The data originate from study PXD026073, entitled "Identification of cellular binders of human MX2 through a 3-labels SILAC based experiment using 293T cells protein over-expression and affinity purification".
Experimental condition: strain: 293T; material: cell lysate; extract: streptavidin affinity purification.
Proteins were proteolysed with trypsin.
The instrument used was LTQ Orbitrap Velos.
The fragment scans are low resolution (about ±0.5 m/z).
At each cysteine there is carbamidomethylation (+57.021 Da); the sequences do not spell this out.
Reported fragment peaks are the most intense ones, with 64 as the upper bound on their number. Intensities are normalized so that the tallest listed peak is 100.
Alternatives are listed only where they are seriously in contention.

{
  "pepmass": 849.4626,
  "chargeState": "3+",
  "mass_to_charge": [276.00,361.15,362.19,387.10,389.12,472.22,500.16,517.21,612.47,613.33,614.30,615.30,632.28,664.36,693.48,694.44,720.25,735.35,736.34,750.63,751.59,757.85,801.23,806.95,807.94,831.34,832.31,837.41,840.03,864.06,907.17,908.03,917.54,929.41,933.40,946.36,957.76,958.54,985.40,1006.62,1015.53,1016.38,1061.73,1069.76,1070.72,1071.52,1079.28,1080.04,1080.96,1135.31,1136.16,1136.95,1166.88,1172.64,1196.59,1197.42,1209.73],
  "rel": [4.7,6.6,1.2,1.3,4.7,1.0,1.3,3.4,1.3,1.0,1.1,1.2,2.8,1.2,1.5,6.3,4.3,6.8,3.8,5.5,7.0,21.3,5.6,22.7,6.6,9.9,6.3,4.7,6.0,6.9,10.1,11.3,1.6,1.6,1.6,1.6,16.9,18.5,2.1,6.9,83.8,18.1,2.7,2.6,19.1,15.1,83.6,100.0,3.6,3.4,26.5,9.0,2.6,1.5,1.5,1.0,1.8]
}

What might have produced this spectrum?
AGFIQDTSLILYEEVK(+4)PNLTER(+6)
Reliability: 99%

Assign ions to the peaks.
y6 735.35; y11(2+) 694.44; y14(2+) 864.06; y16(2+) 958.54; y17(2+) 1015.53; y18(2+) 1080.04; y18(3+) 720.25; y19(2+) 1136.16; y19(3+) 757.85; y20(3+) 806.95; b3 276.00; b4 389.12; b5 517.21; b6 632.28; y17-18(2+) 1006.62; y18-18(2+) 1070.72; b15-18(2+) 831.34; y6+i 736.34

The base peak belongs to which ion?
The peak at m/z 1080.04 is y18(2+): the last 18 residues (QDTSLILYEEVKPNLTER), charge 2+.